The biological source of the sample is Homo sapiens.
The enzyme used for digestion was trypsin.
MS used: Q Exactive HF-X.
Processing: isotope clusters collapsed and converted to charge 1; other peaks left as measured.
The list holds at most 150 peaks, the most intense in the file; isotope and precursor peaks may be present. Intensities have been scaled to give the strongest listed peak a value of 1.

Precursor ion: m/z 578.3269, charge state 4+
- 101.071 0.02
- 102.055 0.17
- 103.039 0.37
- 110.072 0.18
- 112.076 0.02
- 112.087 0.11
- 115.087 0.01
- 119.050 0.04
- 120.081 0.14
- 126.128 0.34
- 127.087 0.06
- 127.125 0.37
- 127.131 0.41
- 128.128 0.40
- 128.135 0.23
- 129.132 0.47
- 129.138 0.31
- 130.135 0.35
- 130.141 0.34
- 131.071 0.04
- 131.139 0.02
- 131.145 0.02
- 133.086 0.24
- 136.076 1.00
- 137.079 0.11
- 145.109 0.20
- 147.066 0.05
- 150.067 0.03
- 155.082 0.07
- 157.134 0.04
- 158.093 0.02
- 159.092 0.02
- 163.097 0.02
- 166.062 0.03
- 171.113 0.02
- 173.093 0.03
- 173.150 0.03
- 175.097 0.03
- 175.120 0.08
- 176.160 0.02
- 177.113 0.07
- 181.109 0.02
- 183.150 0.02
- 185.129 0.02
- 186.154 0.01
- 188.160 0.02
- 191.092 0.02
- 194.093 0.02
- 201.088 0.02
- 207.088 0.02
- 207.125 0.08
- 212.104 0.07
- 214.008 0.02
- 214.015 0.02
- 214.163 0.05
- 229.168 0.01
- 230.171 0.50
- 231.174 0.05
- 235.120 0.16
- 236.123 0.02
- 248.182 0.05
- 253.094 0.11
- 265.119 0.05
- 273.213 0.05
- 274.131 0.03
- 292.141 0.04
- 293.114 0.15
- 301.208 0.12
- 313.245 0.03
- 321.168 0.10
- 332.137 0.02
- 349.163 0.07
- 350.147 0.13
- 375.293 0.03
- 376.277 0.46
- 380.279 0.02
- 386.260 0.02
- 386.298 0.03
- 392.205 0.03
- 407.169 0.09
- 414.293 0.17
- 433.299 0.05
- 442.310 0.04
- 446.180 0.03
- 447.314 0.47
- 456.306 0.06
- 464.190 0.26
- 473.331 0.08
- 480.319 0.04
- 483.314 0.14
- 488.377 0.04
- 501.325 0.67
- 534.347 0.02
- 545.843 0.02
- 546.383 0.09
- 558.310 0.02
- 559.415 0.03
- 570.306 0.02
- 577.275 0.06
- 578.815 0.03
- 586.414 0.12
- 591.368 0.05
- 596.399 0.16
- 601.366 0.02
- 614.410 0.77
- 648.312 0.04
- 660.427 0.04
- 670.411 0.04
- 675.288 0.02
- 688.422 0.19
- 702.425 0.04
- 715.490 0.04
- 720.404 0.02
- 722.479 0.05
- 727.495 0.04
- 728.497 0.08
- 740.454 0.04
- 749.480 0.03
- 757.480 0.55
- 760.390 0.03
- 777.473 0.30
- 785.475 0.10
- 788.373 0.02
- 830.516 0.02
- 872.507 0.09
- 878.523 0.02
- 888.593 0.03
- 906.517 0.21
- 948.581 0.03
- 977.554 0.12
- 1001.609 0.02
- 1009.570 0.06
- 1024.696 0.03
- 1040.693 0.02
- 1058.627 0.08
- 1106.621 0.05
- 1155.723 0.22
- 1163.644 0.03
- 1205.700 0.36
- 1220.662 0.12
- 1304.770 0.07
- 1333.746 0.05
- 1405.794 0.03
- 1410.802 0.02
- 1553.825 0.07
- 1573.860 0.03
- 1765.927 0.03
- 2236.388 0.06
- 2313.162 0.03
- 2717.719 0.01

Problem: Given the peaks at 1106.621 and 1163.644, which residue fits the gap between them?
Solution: The gap comes to 57.023. The residue that fits is glycine (G), residue mass 57.021.

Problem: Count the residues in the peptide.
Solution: Peptide length = 18 residues.

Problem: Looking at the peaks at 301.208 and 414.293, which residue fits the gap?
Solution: The gap amounts to 113.085; the matching residue is leucine or isoleucine (L/I) at residue mass 113.084.

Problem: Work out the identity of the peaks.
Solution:
376.277 y1 +K(+229.16)
447.314 y2 +A
546.383 y3 +V
660.427 y4 +N
757.480 y5 +P
872.507 y6 +D
1009.570 y7 +H
1106.621 y8 +P
1163.644 y9 +G
1220.662 y10 +G
1333.746 y11 +L
301.208 b1 +(+229.16)-A
414.293 b2 +L
501.325 b3 +S
614.410 b4 +I
777.473 b5 +Y
906.517 b6 +E
977.554 b7 +A
1553.825 b13
740.454 y5-NH3
483.314 b3-H2O
596.399 b4-H2O
273.213 a1
386.298 a2
473.331 a3
586.414 a4
749.480 a5
878.523 a6
127.087 int GP-CO
155.082 int GP
157.134 int AL-CO
171.113 int LG
173.093 int EA-CO
185.129 int AL
201.088 int EA
207.125 int PH-CO
212.104 int PN
235.120 int PH
253.094 int HD
265.119 int YE-CO
292.141 int GPH
293.114 int YE
349.163 int GGPH
350.147 int PHD
407.169 int GPHD
464.190 int HDPN
102.055 immonium E
110.072 immonium H
136.076 immonium Y
230.171 intact tag
126.128 reporter ion
127.125 reporter ion
127.131 reporter ion
128.128 reporter ion
128.135 reporter ion
129.132 reporter ion
129.138 reporter ion
130.135 reporter ion
130.141 reporter ion
131.139 reporter ion
131.145 reporter ion
137.079 immonium Y 13C
231.174 intact tag 13C
236.123 int PH 13C

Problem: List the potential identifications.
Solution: {"(+229.16)-ALSIYEALGGPHDPNVAK(+229.16)": 0.99}

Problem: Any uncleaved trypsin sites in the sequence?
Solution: Count: 0.